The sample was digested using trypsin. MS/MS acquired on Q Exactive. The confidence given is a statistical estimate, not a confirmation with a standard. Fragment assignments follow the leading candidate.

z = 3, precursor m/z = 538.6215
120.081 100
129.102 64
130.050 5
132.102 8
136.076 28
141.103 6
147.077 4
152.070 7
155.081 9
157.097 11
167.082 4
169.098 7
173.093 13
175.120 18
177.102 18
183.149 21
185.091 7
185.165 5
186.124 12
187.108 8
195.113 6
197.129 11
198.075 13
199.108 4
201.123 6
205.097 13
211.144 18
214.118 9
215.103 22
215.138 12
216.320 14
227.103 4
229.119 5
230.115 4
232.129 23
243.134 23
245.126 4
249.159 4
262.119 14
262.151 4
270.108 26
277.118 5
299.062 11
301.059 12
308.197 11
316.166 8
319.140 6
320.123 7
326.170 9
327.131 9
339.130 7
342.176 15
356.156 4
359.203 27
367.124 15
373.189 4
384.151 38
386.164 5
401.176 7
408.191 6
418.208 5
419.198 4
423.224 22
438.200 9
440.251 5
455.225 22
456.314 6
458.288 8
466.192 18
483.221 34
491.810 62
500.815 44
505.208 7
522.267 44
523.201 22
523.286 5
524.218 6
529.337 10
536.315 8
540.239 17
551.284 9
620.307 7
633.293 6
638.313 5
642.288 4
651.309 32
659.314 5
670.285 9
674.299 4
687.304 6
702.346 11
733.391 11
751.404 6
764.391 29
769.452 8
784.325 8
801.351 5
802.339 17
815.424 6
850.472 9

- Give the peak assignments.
  y1 (175.12) | y2 (262.15) | y3 (359.20) | y4 (522.27) | y5 (651.31) | y6 (764.39) | b2 (211.14) | b3 (308.20) | b7 (751.40) | b8 (850.47) | y2-NH3 (245.13) | y3-NH3 (342.18) | y5-H2O (633.29) | b7-H2O (733.39) | a2 (183.15) | internal PLD (326.17) | internal PPLD (423.22) | internal PPLDQ (551.28) | internal PPLDQS (638.31) | immonium Y (136.08)

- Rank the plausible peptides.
  * LPPLDQSVIEYPSR - 99%

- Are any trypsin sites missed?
  It has none.